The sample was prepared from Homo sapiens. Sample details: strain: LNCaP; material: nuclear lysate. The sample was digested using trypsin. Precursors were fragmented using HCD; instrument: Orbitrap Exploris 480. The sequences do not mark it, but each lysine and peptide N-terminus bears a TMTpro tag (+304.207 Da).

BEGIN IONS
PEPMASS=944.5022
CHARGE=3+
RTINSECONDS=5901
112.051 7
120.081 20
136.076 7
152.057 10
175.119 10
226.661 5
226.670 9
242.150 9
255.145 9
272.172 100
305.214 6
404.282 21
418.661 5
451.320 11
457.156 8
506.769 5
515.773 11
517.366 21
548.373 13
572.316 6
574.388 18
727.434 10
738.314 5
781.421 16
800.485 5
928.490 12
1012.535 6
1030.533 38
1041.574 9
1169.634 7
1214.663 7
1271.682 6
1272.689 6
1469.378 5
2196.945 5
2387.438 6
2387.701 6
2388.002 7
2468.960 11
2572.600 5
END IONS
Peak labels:
* 175.12 = y1 +R
* 272.17 = y2 +P
* 781.42 = y7
* 928.49 = y8 +F
* 1041.57 = y9 +I
* 1169.63 = y10 +Q
* 404.28 = b1 +V
* 517.37 = b2 +L
* 574.39 = b3 +G
* 800.49 = b5 +PE
* 1030.53 = b7 +DD
* 1214.66 = b9 +LA
* 1271.68 = b10 +G
* 255.15 = y2-NH3
* 1012.54 = b7-H2O
* 242.15 = int LQ
* 457.16 = int PEDD
* 120.08 = imm(F)
* 305.21 = cleaved tag
* 1272.69 = b10 isotope
Putative peptide: VLGPEDDLAGMFLQIFPLSPDPR
Probability: 0.99
PTMs: only the fixed ones
Molecular formula: C124[13C]7H204N28[15N]2O37S
Mass error: -1.8 ppm
Intensity explained: 69%
Bonds covered: 13 of 22
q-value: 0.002
Protein: Integrator complex subunit 1 (INTS1, Q8N201)
Protein positions: 1345-1367
Species: Homo sapiens
Observed mass: 2830.485 Da